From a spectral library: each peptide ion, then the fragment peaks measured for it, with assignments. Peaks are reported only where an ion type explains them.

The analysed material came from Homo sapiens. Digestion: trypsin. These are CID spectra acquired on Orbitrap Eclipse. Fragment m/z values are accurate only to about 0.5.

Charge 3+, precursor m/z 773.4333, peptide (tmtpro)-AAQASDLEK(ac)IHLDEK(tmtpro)
Masse 451.4 Int. 23.4 y(1)
Masse 473.3 Int. 49.9 y(5)(2+)
Masse 529.8 Int. 17.5 y(6)(2+)
Masse 580.4 Int. 36.4 y(2)
Masse 615.0 Int. 24.2 y(7)(2+)
Masse 631.0 Int. 22.7 b(9)(2+)
Masse 695.4 Int. 97.0 y(3)
Masse 696.4 Int. 27.0 y(3) iso1
Masse 736.1 Int. 37.4 y(9)(2+)
Masse 756.1 Int. 100.0 b(11)(2+)
Masse 808.5 Int. 68.3 y(4)
Masse 809.5 Int. 24.0 y(4) iso1
Masse 812.7 Int. 66.3 b(12)(2+)
Masse 848.4 Int. 39.2 b(6)
Masse 849.4 Int. 14.3 b(6) iso1
Masse 870.2 Int. 56.7 b(13)(2+)
Masse 934.7 Int. 30.6 b(14)(2+)
Masse 945.5 Int. 85.4 y(5)
Masse 946.6 Int. 31.0 y(5) iso1
Masse 972.3 Int. 20.3 y(14)(2+)
Masse 1058.6 Int. 14.0 y(6)
Masse 1090.6 Int. 21.7 b(8)
Masse 1260.7 Int. 21.9 b(9)
Masse 1373.8 Int. 40.2 b(10)
Masse 1374.8 Int. 16.6 b(10) iso1
Confidence: fairly confident, 90%

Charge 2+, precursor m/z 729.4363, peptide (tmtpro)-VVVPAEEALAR
Masse 376.3 Int. 14.5 a(1)
Masse 404.3 Int. 44.5 b(1)
Masse 430.3 Int. 20.6 y(4)
Masse 503.4 Int. 40.5 b(2)
Masse 559.3 Int. 22.4 y(5)
Masse 602.4 Int. 79.8 b(3)
Masse 603.5 Int. 9.4 b(3) iso1
Masse 856.5 Int. 72.6 y(8)
Masse 857.5 Int. 14.0 y(8) iso1
Masse 899.6 Int. 16.0 b(6)
Masse 955.6 Int. 39.5 y(9)
Masse 1028.6 Int. 15.6 b(7)
Masse 1054.6 Int. 100.0 y(10)
Masse 1055.6 Int. 22.6 y(10) iso1
Masse 1283.8 Int. 10.2 b(10)
Confidence: confident, 99%

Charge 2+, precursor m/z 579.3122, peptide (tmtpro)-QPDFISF
Masse 253.2 Int. 35.1 y(2)
Masse 366.3 Int. 6.1 y(3)
Masse 433.3 Int. 20.4 b(1)
Masse 570.2 Int. 19.2 parent-H2O(2+)
Masse 645.4 Int. 5.6 b(3)
Masse 725.3 Int. 18.4 y(6)
Masse 792.4 Int. 28.7 b(4)
Masse 793.4 Int. 5.0 b(4) iso1
Masse 905.5 Int. 100.0 b(5)
Masse 906.5 Int. 20.4 b(5) iso1
Masse 992.5 Int. 6.5 b(6)
Confidence: confident, 99%

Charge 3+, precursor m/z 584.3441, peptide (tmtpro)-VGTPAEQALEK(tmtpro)
Masse 430.3 Int. 4.9 b(6)(2+)
Masse 451.3 Int. 27.0 y(1)
Masse 452.3 Int. 4.3 y(1) iso1
Masse 485.4 Int. 2.5 b(7)-H2O(2+)
Masse 494.4 Int. 11.5 b(7)(2+)
Masse 520.9 Int. 5.1 b(8)-H2O(2+)
Masse 529.9 Int. 100.0 b(8)(2+)
Masse 562.3 Int. 21.6 b(3)
Masse 642.1 Int. 2.4 b(10)-H2O(2+)
Masse 651.0 Int. 30.5 b(10)(2+)
Masse 675.4 Int. 2.5 y(3)-H2O
Masse 676.4 Int. 1.1 y(3)-H2O iso1
Masse 693.4 Int. 11.5 y(3)
Masse 694.4 Int. 2.9 y(3) iso1
Masse 730.5 Int. 1.9 b(5)
Masse 764.4 Int. 2.1 y(4)
Masse 859.5 Int. 2.8 b(6)
Masse 987.5 Int. 2.2 b(7)
Masse 1058.4 Int. 2.1 b(8)
Confidence: confident, 99%